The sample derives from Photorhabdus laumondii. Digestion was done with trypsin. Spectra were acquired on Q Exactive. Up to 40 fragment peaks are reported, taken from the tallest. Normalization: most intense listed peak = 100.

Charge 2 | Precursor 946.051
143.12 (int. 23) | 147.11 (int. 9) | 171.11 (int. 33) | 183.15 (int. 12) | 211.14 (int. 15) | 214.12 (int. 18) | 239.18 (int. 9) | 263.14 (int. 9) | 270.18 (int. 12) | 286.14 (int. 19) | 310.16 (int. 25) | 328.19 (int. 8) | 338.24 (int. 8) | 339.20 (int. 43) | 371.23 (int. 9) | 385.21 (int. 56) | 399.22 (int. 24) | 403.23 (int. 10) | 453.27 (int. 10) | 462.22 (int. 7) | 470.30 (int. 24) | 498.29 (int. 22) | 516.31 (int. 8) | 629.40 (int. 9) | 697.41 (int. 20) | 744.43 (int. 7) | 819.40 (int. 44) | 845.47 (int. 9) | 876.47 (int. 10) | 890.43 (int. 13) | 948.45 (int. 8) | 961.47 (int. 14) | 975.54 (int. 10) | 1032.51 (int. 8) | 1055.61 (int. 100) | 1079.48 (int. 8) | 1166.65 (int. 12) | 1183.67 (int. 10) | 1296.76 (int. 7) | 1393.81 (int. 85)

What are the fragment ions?
143.12 a2, 147.11 y1, 171.11 b2, 183.15 internal-LP-CO, 211.14 internal-LP, 270.18 b3, 328.19 internal-IVD, 339.20 internal-PLQ, 385.21 b4, 403.23 y4, 470.30 a5, 498.29 b5, 516.31 y5, 629.40 y6, 697.41 y13++, 744.43 y7, 845.47 y8, 1055.61 y10, 1166.65 y11-NH3, 1183.67 y11, 1296.76 y12, 1393.81 y13

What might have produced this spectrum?
GIVDLPLQPLTDIINAAK
Confidence: almost certain, 99%

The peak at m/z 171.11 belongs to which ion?
The ion observed at m/z 171.11 is b2. It represents the first 2 residues (GI), charge 1+.